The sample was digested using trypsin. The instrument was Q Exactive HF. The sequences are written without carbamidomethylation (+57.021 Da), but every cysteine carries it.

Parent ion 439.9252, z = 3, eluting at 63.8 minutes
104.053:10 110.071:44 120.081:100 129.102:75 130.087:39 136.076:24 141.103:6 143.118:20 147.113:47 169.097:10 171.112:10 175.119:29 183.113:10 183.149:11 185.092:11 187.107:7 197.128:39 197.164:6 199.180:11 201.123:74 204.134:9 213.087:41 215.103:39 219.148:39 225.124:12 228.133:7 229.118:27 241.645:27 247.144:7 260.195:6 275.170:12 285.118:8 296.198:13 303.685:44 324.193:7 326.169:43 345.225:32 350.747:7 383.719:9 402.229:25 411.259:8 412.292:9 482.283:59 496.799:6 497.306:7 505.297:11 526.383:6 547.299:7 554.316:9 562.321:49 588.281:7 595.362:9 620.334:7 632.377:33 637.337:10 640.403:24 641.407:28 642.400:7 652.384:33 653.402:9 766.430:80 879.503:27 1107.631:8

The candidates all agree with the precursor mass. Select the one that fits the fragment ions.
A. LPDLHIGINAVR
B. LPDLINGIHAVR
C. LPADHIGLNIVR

B, namely LPDLINGIHAVR. Count the b and y ions that match: 7 for A, 13 for B and 3 for C.

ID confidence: confident, 99%
Labelled peaks: imm H 110.071 | y1 175.119 | a2 183.149 | y4++ 241.645 | b3 326.169 | y3 345.225 | y7++ 383.719 | y11+++ 402.229 | y4 482.283 | y9++ 496.799 | y10++ 554.316 | y5 595.362 | y6 652.384 | y7 766.430 | y8 879.503 | y10 1107.631
Probably mixed in: KLLGIDLGGTSIK, 3+, precursor 438.94. Ions: y1 147.113 | y2 260.195 | b4 412.292 | y5 505.297 | y6 562.321 | b6 640.403